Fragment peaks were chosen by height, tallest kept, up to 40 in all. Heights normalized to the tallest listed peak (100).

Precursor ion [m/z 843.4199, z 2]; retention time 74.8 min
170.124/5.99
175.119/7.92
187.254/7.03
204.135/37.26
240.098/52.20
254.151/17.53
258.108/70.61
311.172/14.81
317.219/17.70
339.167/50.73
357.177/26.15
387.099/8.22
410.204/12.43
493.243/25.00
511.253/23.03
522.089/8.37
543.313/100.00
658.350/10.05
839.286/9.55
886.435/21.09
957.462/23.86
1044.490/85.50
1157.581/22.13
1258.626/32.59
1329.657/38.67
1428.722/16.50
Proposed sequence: EQVATISANNDPEIGK (almost certain, 99%)
Modified residues: none
Chemical formula: C70H116N20O28
Calculated mass: 1684.8268 Da
Precursor mass error: -0.9 ppm
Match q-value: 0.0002
Taxon: Aquifex aeolicus
Residues whose order the peaks leave open: E1-Q2, N9-D11, P12-E13, G15-K16
Marked peaks: 204.135 [y2]; 317.219 [y3]; 543.313 [y5]; 886.435 [y8]; 957.462 [y9]; 1044.490 [y10]; 1157.581 [y11]; 1258.626 [y12]; 1329.657 [y13]; 1428.722 [y14]; 258.108 [b2]; 357.177 [b3]; 240.098 [b2-H2O]; 339.167 [b3-H2O]; 410.204 [b4-H2O]; 511.253 [b5-H2O]

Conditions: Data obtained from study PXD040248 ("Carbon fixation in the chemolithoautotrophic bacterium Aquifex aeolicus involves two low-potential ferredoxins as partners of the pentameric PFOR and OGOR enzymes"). Organism of origin: Aquifex aeolicus. Sample details: strain: VF5; material: cells; medium: SME mineral medium with thiosulfate under H2/CO2; time: late exponential phase; extract: total protein extract (5% SDS), S-Trap digestion. The proteins were cleaved with trypsin. Fragment spectra were generated by HCD and measured on Q Exactive.